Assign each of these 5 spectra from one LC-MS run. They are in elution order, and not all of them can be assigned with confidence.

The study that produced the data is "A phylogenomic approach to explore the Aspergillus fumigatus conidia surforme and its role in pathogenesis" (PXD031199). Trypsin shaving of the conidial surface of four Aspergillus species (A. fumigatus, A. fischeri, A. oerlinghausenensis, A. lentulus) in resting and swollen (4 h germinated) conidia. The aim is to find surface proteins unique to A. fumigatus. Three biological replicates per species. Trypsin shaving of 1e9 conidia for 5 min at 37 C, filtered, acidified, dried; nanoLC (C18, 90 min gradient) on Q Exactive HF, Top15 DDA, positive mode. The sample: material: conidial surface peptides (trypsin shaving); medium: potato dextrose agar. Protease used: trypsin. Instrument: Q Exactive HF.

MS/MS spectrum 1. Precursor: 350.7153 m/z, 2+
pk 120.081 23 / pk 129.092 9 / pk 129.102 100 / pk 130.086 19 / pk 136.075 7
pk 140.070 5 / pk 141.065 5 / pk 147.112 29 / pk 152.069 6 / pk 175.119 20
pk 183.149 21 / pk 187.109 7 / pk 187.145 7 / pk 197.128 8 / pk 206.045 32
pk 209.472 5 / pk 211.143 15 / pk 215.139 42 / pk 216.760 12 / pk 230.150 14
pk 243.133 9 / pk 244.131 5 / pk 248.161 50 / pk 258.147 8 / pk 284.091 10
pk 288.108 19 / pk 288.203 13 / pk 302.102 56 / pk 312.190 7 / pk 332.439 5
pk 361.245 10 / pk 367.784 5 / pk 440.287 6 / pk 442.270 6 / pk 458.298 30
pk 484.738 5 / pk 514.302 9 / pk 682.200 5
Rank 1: unknown

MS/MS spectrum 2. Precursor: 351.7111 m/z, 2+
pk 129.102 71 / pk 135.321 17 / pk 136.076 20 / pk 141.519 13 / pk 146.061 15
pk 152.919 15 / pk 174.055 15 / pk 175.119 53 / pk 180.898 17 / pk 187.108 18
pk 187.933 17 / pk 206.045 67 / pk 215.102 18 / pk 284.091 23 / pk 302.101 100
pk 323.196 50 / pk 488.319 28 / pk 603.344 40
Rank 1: VDGVKKG - tentative
Peak identities: [(187.11, "a2+"), (215.10, "b2+"), (488.32, "y5+"), (603.34, "y6+")]

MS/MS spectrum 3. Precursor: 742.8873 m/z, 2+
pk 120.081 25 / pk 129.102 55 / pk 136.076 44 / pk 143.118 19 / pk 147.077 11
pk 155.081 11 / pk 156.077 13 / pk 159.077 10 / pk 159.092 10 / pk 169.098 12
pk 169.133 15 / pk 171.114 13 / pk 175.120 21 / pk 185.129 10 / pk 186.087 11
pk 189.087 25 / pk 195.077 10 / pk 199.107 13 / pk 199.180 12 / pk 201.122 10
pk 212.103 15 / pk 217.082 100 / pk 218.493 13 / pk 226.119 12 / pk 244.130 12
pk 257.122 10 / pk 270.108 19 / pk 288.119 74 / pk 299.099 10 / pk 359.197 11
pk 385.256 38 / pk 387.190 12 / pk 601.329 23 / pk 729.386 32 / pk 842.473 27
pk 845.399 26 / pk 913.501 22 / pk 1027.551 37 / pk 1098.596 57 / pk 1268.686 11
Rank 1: not identified

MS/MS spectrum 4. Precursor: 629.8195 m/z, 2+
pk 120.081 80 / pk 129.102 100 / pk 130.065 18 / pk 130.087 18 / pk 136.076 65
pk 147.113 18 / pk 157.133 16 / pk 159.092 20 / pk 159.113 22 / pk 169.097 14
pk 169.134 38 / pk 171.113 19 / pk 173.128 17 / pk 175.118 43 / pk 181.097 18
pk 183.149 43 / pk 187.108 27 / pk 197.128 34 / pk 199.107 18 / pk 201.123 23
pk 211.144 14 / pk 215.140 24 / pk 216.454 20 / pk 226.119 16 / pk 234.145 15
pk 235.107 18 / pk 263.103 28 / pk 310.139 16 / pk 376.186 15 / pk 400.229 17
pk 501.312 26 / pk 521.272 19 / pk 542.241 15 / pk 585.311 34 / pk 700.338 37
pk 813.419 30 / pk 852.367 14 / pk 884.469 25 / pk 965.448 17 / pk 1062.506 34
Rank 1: VPPLDTDWTSK - good
PTMs: none | Bonds covered: 6 of 10
Peak identities: [(129.10, "y1-H2O+"), (130.09, "y1-NH3+"), (147.11, "y1+"), (159.09, "immonium W"), (169.13, "a2+"), (197.13, "b2+"), (234.15, "y2+"), (310.14, "y5-NH3++"), (521.27, "y4+"), (542.24, "internal PLDTD"), (852.37, "y7+"), (965.45, "y8+"), (1062.51, "y9+")]

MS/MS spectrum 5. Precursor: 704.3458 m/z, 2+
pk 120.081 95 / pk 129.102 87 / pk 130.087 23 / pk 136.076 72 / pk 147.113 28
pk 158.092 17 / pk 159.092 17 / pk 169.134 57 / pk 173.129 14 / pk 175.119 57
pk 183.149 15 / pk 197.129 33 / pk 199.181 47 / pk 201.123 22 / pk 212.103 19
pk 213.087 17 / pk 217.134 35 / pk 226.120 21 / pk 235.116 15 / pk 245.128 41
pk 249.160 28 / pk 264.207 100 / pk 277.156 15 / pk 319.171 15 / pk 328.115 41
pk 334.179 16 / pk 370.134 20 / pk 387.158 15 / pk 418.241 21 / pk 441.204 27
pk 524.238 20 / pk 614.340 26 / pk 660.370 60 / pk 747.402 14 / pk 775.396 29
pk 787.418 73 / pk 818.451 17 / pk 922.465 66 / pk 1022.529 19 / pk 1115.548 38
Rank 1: no confident match